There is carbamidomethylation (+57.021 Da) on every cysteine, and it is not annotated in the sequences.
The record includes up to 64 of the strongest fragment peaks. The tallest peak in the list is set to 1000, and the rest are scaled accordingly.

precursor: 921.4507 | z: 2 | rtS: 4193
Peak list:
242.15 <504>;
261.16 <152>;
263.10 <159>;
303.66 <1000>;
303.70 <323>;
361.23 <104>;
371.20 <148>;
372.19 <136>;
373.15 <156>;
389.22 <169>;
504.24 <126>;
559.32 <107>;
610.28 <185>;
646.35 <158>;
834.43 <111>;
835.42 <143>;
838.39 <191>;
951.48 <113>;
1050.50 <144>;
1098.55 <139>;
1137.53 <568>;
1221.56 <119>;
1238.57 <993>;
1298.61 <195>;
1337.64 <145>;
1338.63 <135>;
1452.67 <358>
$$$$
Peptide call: ISNTQAEFIIDGQDYK
How sure: probable
Other candidates: none
Modified residues: none
Chemical formula: C81H124N20O29
Monoisotopic mass: 1840.8843 Da
Mass error: +1.4 ppm
Matched intensity: 12%
Bond coverage: 5 of 15
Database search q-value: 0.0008
From protein: Lipid II isoglutaminyl synthase (glutamine-hydrolyzing) subunit MurT (murT, A0AAX1K405)
Residues the ladder does not order: I1-Q5, A6-E7, I10-D11, G12-K16
Peak annotations: 610.28: y5 | 838.39: y7 | 951.48: y8 | 1098.55: y9 | 1298.61: y11
Likely also present: AGIFDVTSESTSSGLQNK (2+), giving 242.15: b3 | 261.16: y2 | 389.22: b4 | 504.24: b5 | 559.32: y5 | 646.35: y6 | 834.43: y8 | 1050.50: y10 | 1137.53: y11

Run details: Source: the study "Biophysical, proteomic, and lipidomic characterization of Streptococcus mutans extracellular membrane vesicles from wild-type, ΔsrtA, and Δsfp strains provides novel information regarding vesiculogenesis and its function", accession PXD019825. The biological material was derived from Streptococcus mutans serotype C. Sample conditions: material: cytoplasmic membrane; medium: Terleckyj defined medium; genotype: wild type. enzyme=trypsin. MS used: Q Exactive HF.